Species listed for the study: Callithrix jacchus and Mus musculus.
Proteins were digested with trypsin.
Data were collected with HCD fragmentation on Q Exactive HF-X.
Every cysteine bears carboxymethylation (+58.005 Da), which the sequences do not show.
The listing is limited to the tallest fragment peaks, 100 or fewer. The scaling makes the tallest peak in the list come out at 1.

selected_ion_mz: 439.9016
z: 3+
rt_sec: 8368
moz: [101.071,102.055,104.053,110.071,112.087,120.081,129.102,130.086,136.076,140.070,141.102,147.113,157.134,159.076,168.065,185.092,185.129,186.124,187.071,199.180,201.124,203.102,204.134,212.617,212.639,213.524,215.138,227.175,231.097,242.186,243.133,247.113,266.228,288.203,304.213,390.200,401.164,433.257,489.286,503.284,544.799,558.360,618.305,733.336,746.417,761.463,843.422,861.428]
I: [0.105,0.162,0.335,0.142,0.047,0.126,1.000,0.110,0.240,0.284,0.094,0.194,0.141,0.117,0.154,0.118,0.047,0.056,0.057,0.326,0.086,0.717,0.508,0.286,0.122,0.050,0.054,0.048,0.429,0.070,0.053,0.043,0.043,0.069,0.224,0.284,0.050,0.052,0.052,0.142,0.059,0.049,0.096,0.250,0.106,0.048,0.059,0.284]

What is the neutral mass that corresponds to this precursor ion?
1316.683 Da, calculated as (m/z − 1.00728) × 3.

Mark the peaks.
y_1 +K: 147.113
y_2 +G: 204.134
y_4 +GE: 390.200
y_5 +I: 503.284
y_6 +D: 618.305
y_7 +D: 733.336
y_8 +K: 861.428
b_2 +TE: 231.097
y_1-H2O: 129.102
y_1-NH3: 130.086
y_2-H2O: 186.124
y_8-H2O: 843.422
a_2: 203.102
int DDIG: 401.164
Imm-E: 102.055

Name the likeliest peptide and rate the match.
TELLKDDIGEGK (prob. 0.99)

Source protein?
Myelin-oligodendrocyte glycoprotein (MOG, Q29ZQ1, Callithrix jacchus), residues 96 to 107.

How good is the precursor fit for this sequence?
Against the calculated m/z of 439.9014, the error is +0.5 ppm.

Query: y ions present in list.
y1, y2, y4, y5, y6, y7 and y8.

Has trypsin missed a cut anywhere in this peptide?
Missed after K5; count 1.